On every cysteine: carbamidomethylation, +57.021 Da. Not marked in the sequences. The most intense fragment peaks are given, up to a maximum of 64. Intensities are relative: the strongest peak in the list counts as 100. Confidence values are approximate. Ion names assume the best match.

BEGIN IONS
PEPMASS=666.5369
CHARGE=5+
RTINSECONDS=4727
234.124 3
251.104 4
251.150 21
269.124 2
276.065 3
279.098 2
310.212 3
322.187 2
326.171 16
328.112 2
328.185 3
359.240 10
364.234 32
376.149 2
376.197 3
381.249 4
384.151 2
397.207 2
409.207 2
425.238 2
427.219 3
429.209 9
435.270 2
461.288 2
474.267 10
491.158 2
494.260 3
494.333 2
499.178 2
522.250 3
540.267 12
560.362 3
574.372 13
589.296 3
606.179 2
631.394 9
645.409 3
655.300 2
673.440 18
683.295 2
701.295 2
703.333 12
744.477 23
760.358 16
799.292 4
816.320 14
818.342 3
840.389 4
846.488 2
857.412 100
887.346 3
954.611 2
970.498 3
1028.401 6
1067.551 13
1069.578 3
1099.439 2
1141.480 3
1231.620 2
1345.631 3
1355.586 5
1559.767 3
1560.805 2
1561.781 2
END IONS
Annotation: 359.240 y3+ +AIR, 474.267 y4+ +D, 589.296 y5+ +D, 703.333 y6+ +N, 760.358 y7+ +G, 857.412 y8+ +P, 429.209 y8++, 970.498 y9+ +I, 1067.551 y10+ +P, 1345.631 y12+ +DY, 251.150 b2+ +LH, 364.234 b3+ +I, 461.288 b4+ +P, 574.372 b5+ +I, 673.440 b6+ +V, 744.477 b7+ +A, 954.611 b9+ +PL, 840.389 y8-NH3+, 251.104 int DY-CO, 269.124 int PGN, 276.065 int CD, 279.098 int DY, 310.212 int PIV, 326.171 int PLD, 328.112 int DPD, 328.185 int DLV, 376.149 int DYP, 381.249 int PIVA, 384.151 int PGND, 397.207 int APLD, 425.238 int PDLV, 427.219 int PLDT, 491.158 int DTNC, 499.178 int PGNDD, 540.267 int PDLVD, 701.295 int PLDTNC
Matches:
#1 LHIPIVAPLDTNCDPDLVDYPIPGNDDAIR, 99%
Formula: C147H230N38O48S | Calculated mass: 3327.6445 Da | Share of listed intensity explained: 79% | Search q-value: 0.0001 | Protein match: Small ribosomal subunit protein uS2 (rpsB, P56009) | Neutral mass: 3327.648 Da | Stretches of unproven order: L1-H2, P8-L9, D10-V18, D19-Y20, A28-R30

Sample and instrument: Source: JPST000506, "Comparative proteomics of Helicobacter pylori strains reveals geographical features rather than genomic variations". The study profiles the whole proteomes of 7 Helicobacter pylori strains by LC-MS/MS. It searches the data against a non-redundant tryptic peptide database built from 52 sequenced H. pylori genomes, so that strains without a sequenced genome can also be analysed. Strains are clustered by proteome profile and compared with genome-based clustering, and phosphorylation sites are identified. Sample conditions: organism: Helicobacter pylori. Proteolysis was carried out with trypsin.